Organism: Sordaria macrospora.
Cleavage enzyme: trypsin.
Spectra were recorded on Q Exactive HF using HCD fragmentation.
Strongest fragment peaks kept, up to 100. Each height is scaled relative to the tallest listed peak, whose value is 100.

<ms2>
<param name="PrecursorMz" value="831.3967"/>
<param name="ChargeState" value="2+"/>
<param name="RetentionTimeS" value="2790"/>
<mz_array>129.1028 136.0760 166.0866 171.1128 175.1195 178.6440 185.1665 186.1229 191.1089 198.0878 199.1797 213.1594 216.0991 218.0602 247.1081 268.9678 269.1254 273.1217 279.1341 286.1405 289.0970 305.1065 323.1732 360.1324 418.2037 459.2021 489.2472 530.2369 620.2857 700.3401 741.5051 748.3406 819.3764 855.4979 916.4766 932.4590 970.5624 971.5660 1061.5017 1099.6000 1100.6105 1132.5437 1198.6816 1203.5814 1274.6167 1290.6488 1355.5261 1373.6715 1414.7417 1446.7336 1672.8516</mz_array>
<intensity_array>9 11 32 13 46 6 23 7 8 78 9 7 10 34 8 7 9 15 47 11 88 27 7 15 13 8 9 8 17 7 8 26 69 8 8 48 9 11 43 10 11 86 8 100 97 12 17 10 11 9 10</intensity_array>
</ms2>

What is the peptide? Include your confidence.
  GC(cam)AVAAAELAQMAGADR (99%)

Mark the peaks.
1203.5814 -> y12, 1274.6167 -> y13, 289.0970 -> b3, 1132.5437 -> y11, 819.3764 -> y8, 932.4590 -> y9, 175.1195 -> y1, 1061.5017 -> y10, 218.0602 -> b2, 748.3406 -> y7, 620.2857 -> y6, 273.1217 -> y2-NH3, 418.2037 -> y4, 171.1128 -> internal-AV, 1373.6715 -> y14, 489.2472 -> y5, 459.2021 -> b5, 530.2369 -> b6